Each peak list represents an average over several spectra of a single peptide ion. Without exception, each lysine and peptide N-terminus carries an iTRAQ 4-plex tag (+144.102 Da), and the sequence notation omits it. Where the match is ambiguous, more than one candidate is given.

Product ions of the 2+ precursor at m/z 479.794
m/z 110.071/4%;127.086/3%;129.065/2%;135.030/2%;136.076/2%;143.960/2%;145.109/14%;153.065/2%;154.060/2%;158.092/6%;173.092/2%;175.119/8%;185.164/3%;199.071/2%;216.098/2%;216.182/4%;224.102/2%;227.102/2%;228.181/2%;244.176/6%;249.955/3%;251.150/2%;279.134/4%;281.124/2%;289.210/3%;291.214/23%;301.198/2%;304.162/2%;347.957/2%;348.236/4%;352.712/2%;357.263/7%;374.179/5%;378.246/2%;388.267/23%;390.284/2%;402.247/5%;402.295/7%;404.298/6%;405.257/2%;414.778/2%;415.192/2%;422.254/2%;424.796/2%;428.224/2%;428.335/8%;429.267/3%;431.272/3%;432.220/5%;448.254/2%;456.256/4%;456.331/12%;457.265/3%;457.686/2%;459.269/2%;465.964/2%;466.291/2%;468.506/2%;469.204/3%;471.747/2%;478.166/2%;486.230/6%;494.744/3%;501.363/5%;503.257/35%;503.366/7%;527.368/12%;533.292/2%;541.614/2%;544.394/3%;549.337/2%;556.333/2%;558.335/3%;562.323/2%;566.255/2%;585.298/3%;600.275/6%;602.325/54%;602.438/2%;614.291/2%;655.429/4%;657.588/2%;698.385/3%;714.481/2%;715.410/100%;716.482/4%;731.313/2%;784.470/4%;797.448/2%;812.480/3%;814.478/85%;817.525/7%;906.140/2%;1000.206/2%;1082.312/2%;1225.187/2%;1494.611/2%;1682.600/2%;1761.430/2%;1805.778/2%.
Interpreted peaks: tag ion at 145.11, y1-NH3 at 158.09, y1 at 175.12, a1 at 216.18, b1 at 244.18, y2 at 304.16, b2 at 357.26, y3-NH3 at 415.19, a3 at 428.34, y3 at 432.22, b3 at 456.33, y4-NH3 at 486.23, y4 at 503.26, b4 at 527.37, y5-NH3 at 585.30, y5 at 602.33, b5 at 655.43, y6-NH3 at 698.39, y6 at 715.41, b6 at 784.47
Suggested sequence: VLVAQER
Certainty: firm, 99%
Competing matches: none
Formula: C39[13C]3H75N12[15N]O12
Calculated monoisotopic mass: 957.5729 Da
Matched intensity: 47%
Bonds covered: 6 of 6

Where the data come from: Species of origin: Plasmodium falciparum. Fragmentation: HCD.